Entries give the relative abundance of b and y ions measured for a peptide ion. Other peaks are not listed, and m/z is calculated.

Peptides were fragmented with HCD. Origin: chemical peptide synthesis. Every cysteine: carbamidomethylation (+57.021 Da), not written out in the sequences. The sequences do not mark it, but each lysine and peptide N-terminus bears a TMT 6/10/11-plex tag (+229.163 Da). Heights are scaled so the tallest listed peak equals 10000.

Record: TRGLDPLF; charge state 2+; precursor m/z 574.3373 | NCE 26
[982.588:100](b7)  [772.451:1000](b5)
[491.798:1100](b7++)  [435.256:200](b6++)
[386.729:10000](b5++)  [376.223:600](y3)
[166.086:100](y1)

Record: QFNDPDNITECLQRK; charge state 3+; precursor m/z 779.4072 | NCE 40
[1602.847:1100](y11)  [1505.794:200](y10)
[1390.767:600](y9)  [1276.724:300](y8)
[1173.574:400](b8)  [1163.640:2100](y7)
[1062.593:900](y6)  [1060.490:1801](b7)
[989.996:700](y14++)  [946.447:2300](b6)
[933.550:900](y5)  [859.441:200](y12++)
[831.420:200](b5)  [801.927:4199](y11++)
[773.519:300](y4)  [753.401:300](y10++)
[734.367:10000](b4)  [695.887:2400](y9++)
[660.435:300](y3)  [638.866:300](y8++)
[619.340:1899](b3)  [582.324:400](y7++)
[532.377:300](y2)  [531.800:200](y6++)
[505.297:1801](b2)  [467.279:1300](y5++)
[387.263:200](y4++)  [376.276:4600](y1)
[358.229:5098](b1)  [330.721:200](y3++)
[266.692:200](y2++)  [120.081:1100](F immonium)

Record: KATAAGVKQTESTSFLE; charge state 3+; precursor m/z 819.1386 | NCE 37
[1057.677:1796](b7)  [1024.601:7182](b14++)
[981.085:4617](b13++)  [958.609:3334](b6)
[930.562:6154](b12++)  [901.587:2565](b5)
[887.046:9234](b11++)  [830.550:2565](b4)
[822.524:3334](b10++)  [772.000:6668](b9++)
[759.513:2308](b3)  [707.971:7953](b8++)
[658.465:1539](b2)  [587.428:10000](b1)
[529.342:3848](b7++)  [479.808:5897](b6++)
[451.297:5897](b5++)  [415.779:4874](b4++)
[380.260:4617](b3++)  [329.736:1796](b2++)
[294.218:2565](b1++)  [261.145:8977](y2)
[148.060:8463](y1)

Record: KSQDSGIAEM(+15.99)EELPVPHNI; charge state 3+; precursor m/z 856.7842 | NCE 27
[1651.800:200](y15)  [1174.683:300](b7)
[1047.547:200](y9)  [1045.048:7598](b15++)
[995.514:1000](b14++)  [946.987:7700](b13++)
[918.504:200](y8)  [917.546:400](b4)
[890.445:5098](b12++)  [825.924:1200](b11++)
[789.462:700](y7)  [761.403:700](b10++)
[687.885:1600](b9++)  [676.378:2400](y6)
[623.364:1100](b8++)  [587.845:1500](b7++)
[579.325:200](y5)  [531.303:300](b6++)
[502.792:300](b5++)  [480.257:10000](y4)
[459.276:2400](b4++)  [383.204:500](y3)
[246.145:100](y2)

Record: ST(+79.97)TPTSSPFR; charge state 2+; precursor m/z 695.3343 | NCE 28
[1215.550:300](b9)  [892.452:10000](y8)
[797.364:300](b5)  [791.405:4600](y7)
[599.264:1200](b3)  [593.304:500](y5)
[506.272:900](y4)  [498.216:5601](b2)
[419.240:1000](y3)  [317.202:1400](b1)
[175.119:2500](y1)

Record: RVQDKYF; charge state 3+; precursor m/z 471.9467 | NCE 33
[929.493:263](y5)  [801.434:1316](y4)
[728.425:1578](b4)  [686.407:4473](y3)
[624.877:263](b6++)  [543.345:658](b5++)
[485.340:1578](b2)  [386.271:1053](b1)
[364.716:10000](b4++)  [329.150:2236](y2)
[307.203:658](b3++)  [243.174:263](b2++)
[193.639:1578](b1++)  [166.086:2764](y1)

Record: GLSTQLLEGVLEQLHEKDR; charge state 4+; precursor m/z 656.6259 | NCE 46
[1396.775:400](y9)  [1283.691:300](y8)
[1154.648:200](y7)  [1026.589:400](y6)
[942.582:100](b7)  [913.505:900](y5)
[841.457:200](y12++)  [829.498:1899](b6)
[776.936:300](y11++)  [776.446:500](y4)
[716.414:10000](b5)  [698.891:500](y9++)
[647.404:700](y3)  [642.349:400](y8++)
[588.355:4700](b4)  [577.828:400](y7++)
[513.798:400](y6++)  [487.308:5801](b3)
[457.256:500](y5++)  [400.276:5200](b2)
[388.727:200](y4++)  [324.206:100](y3++)
[290.146:300](y2)  [287.192:3799](b1)
[175.119:3301](y1)

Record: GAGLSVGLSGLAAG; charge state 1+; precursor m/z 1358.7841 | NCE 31
[1283.752:3899](b13)  [1212.715:7100](b12)
[1141.678:7900](b11)  [1028.594:6201](b10)
[971.572:5601](b9)  [884.540:8198](b8)
[771.456:9199](b7)  [744.425:200](y9)
[714.435:8501](b6)  [615.366:10000](b5)
[528.334:5801](b4)  [475.251:100](y6)
[415.250:2500](b3)  [358.229:2000](b2)
[287.192:900](b1)

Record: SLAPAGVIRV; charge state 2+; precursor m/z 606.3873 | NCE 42
[938.587:700](b8)  [895.572:1000](y9)
[825.503:3000](b7)  [782.488:1600](y8)
[726.435:7100](b6)  [711.451:3101](y7)
[669.413:1400](b5)  [614.398:300](y6)
[598.376:400](b4)  [547.848:1400](b9++)
[543.361:500](y5)  [501.323:10000](b3)
[486.340:100](y4)  [430.286:6201](b2)
[387.271:700](y3)  [356.229:200](y7++)
[317.202:7500](b1)  [274.187:1100](y2)
[118.086:200](y1)

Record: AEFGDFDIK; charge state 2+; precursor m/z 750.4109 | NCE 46
[1070.572:100](y7)  [1011.462:2300](b7)
[923.504:300](y6)  [896.435:400](b6)
[751.455:700](y4)  [749.367:4900](b5)
[634.340:1100](b4)  [604.387:700](y3)
[577.318:1600](b3)  [489.360:5898](y2)
[430.250:10000](b2)  [376.276:6802](y1)
[301.207:9702](b1)

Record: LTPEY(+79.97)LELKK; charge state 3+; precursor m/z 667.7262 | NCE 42
[1155.554:500](b7)  [1026.511:300](b6)
[975.660:700](y4)  [913.427:300](b5)
[846.618:700](y3)  [829.962:700](y9++)
[813.451:300](b9++)  [779.438:3401](y8++)
[733.534:1000](y2)  [670.397:1600](b4)
[666.391:800](y6++)  [544.876:800](y5++)
[488.334:500](y4++)  [444.302:7202](b2)
[423.812:2200](y3++)  [376.276:10000](y1)
[367.270:800](y2++)  [343.254:8999](b1)

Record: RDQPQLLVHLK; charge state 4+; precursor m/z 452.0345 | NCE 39
[1179.705:200](b8)  [1080.636:400](b7)
[967.552:500](b6)  [854.468:400](b5)
[725.487:300](y4)  [658.885:200](b9++)
[629.357:200](b3)  [626.419:1801](y3)
[590.356:2900](b8++)  [540.822:8901](b7++)
[501.298:700](b2)  [489.360:8101](y2)
[484.280:10000](b6++)  [476.331:100](y6++)
[439.593:100](b9+++)  [427.738:8301](b5++)
[419.789:100](y5++)  [386.271:200](b1)
[376.276:7002](y1)  [363.708:400](b4++)
[363.247:200](y4++)  [315.182:400](b3++)
[313.713:2400](y3++)  [251.153:1100](b2++)
[193.639:100](b1++)